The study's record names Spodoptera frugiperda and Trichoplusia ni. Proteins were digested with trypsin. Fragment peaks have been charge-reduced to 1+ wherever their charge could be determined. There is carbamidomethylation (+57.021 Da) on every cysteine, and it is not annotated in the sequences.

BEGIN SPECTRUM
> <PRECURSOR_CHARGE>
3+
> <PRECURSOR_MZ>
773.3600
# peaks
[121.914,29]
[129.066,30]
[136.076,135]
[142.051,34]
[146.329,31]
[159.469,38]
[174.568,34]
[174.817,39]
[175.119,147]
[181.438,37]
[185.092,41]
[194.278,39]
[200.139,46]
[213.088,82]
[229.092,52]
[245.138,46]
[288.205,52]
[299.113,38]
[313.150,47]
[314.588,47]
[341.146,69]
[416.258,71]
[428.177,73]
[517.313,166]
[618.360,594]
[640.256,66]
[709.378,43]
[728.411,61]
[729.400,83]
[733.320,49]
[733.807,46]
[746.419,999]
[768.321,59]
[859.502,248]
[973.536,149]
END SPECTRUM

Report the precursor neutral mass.
Take the m/z, subtract 1.00728, multiply what remains by 3, and you get 2317.058 Da.

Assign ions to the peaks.
129.066 b2; 136.076 imm Y; 175.119 y1; 185.092 internal-SP; 213.088 internal-PD; 229.092 internal-NN; 288.205 y2; 313.150 a4; 341.146 b4; 416.258 y3; 428.177 b5; 517.313 y4; 618.360 y5; 640.256 b7; 728.411 y6-H2O; 729.400 y6-NH3; 746.419 y6; 768.321 b8; 859.502 y7; 973.536 y8

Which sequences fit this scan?
AGPDSPDQAYDNNNLQTTQIR
Confidence in the match: secure